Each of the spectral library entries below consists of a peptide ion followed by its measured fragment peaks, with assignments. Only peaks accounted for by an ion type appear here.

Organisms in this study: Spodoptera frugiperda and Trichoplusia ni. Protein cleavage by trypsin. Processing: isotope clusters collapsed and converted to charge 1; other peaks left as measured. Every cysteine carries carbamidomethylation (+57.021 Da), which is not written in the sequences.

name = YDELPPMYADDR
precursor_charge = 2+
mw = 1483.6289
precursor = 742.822
136.076 122 "imm. Y"
175.119 87 "y1+"
245.076 15 "int(DE)"
251.104 85 "a2+"
279.097 253 "b2+"
290.146 103 "y2+"
358.163 24 "int(DEL)"
408.140 217 "b3+"
434.187 60 "y7++"
639.279 51 "y5+"
675.281 28 "int(PPMYAD)"
867.366 223 "y7+"
964.418 999 "y8+"
1077.496 50 "y9+"
Confidence: 99%

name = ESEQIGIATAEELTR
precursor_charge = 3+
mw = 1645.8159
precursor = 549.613
143.118 156 "int(IG-CO)"
145.097 157 "int(AT-CO)"
155.081 26 "int(AT-H2O)"
171.113 57 "int(IG)"
173.092 146 "int(AT)"
175.119 152 "y1+"
189.088 32 "a2+"
199.071 106 "b2-H2O+"
201.088 27 "int(AE)"
217.081 39 "b2+"
240.098 46 "int(EQ-H2O)"
242.149 93 "int(QI)"
258.109 50 "int(EQ)"
259.141 34 "y2-NH3+"
276.167 191 "y2+"
302.134 27 "int(TAE)"
328.115 128 "b3-H2O+"
345.141 165 "int(SEQ)"
389.251 210 "y3+"
474.181 106 "b4+"
518.294 543 "y4+"
569.259 46 "b5-H2O+"
587.269 53 "b5+"
626.279 259 "b6-H2O+"
629.326 41 "y5-H2O+"
644.291 280 "b6+"
647.336 979 "y5+"
718.375 888 "y6+"
739.364 51 "b7-H2O+"
757.373 121 "b7+"
819.422 999 "y7+"
872.445 100 "y8-H2O+"
890.460 618 "y8+"
985.530 42 "y9-H2O+"
1042.554 248 "y10-H2O+"
1060.564 54 "y10+"
Confidence: 99%

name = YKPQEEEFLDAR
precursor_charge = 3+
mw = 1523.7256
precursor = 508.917
120.081 373 "imm. F"
136.076 331 "imm. Y"
158.092 60 "y1-NH3+"
175.119 197 "y1+"
198.123 33 "int(PQ-CO)"
226.119 204 "int(PQ)"
226.154 57 "int(KP)"
241.082 71 "int(EE-H2O)"
246.156 999 "y2+"
259.092 29 "int(EE)"
275.140 35 "b2-NH3+"
292.166 149 "b2+"
344.157 32 "y3-NH3+"
355.162 212 "int(PQE)"
361.183 684 "y3+"
372.191 26 "b3-NH3+"
474.268 594 "y4+"
484.204 151 "int(PQEE)"
613.246 192 "int(PQEEE)"
617.290 96 "y10++"
621.337 742 "y5+"
681.337 58 "y11++"
732.363 59 "y6-H2O+"
750.376 388 "y6+"
760.316 60 "int(PQEEEF)"
775.361 65 "b6+"
861.394 28 "y7-H2O+"
879.424 150 "y7+"
904.400 237 "b7+"
990.453 30 "y8-H2O+"
1008.458 123 "y8+"
1051.464 33 "b8+"
1215.558 44 "y10-H2O+"
Confidence: 99%